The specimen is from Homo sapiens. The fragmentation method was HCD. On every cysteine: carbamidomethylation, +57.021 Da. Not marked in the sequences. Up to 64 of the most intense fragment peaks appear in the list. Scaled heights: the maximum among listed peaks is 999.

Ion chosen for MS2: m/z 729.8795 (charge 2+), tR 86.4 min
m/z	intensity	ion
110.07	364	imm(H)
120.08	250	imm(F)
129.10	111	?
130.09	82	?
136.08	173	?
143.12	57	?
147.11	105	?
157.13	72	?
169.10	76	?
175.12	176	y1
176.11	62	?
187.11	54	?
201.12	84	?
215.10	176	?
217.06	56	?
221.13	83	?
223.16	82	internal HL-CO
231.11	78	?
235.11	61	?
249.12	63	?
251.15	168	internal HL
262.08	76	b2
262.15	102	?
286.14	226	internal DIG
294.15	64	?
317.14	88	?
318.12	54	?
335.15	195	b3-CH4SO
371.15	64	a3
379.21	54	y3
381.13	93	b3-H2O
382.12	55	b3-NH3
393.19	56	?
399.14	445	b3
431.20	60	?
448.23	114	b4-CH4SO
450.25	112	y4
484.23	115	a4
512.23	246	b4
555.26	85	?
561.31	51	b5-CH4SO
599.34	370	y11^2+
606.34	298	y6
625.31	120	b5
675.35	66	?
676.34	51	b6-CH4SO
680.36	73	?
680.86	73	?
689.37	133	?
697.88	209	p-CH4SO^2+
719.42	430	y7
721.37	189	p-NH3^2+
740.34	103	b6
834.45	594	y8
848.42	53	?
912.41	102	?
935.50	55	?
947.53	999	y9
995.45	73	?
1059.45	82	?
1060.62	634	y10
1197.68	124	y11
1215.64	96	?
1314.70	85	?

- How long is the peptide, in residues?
  A total of 13 residues.

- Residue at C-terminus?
  Arginine [R].

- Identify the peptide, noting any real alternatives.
  M[Oxidation]NHLIDIGVAGFR (99%)

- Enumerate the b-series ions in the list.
  b2, b3, b4, b5 and b6.

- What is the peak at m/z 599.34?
  Ion: y11^2+. m/z: 599.34. Corresponds to the last 11 residues (HLIDIGVAGFR), charge 2+.

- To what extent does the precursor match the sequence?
  The calculated m/z is 729.8797, so the error is -0.3 ppm.

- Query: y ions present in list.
  y1, y3, y4, y6, y7, y8, y9, y10 and y11.